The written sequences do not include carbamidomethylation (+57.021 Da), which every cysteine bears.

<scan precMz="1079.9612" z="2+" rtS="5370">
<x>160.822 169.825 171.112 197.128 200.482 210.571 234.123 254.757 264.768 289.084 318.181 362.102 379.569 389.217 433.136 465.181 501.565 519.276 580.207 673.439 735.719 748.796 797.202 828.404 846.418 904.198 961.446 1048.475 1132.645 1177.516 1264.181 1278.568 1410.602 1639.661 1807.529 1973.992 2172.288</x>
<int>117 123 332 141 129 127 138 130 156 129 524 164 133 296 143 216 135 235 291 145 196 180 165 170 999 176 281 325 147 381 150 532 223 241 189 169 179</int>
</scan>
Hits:
1) AVFAMDDMTESDPTETEAAK, 99%
Molecular formula: C89H139N21O37S2
Precursor error: -0.2 ppm
From protein: Succinate--CoA ligase [GDP-forming] subunit beta, mitochondrial (SUCLG2, A0A671V0Y0)
Residues: 294-313
Organism: Sparus aurata
Order taken from the database: A1-V2, D6-M8, P13-E15, T16-K20
Matched peaks:
| m/z | ion |
|---|---|
| 846.42 | y8 |
| 1278.57 | y12 |
| 318.18 | b3 |
| 1177.52 | y11 |
| 171.11 | b2 |
| 1048.48 | y10 |
| 389.22 | b4 |
| 961.45 | y9 |
| 1639.66 | y15 |
| 519.28 | y5 |
| 465.18 | int FAMD |
| 828.40 | y8-H2O |
| 362.10 | int MDD |
| 433.14 | int AMDD |

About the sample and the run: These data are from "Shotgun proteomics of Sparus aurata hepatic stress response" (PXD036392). The sample under study is from Sparus aurata. Recorded for this sample: material: liver; trial: net handling; time: 45 days. Digestion protease: trypsin. Note that the instrument was Q Exactive.